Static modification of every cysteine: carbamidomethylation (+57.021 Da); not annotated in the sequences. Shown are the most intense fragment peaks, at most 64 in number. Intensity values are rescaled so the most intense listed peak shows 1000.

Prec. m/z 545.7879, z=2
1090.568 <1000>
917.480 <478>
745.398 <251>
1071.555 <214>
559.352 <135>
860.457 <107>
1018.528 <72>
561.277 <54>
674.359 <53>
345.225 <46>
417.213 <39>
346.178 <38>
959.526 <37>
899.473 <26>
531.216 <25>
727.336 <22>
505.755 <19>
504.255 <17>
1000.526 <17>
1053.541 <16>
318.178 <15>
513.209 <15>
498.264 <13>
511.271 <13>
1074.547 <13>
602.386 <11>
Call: MK[+86.0368]AIGWGNK
P(correct): 90%
Theoretical neutral mass: 1089.5641 Da | From protein: Metaxin-2 (Mtx2, O88441) | Residues: 169-177 | Species: Mus musculus | Neutral mass: 1089.561 Da | Order not shown by the fragments: G7-K9
Peak annotations: y3 at 318.178, b2 at 346.178, b3 at 417.213, y4 at 504.255, y5 at 561.277, y6 at 674.359, y7 at 745.398, y8 at 959.526, precursor at 1090.568

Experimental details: organism=Mus musculus. Sample conditions: material: kidney. Digestion: trypsin. Tandem mass spectra were obtained on timsTOF Pro. Fragments with a clear isotope pattern were recalculated as singly charged ions.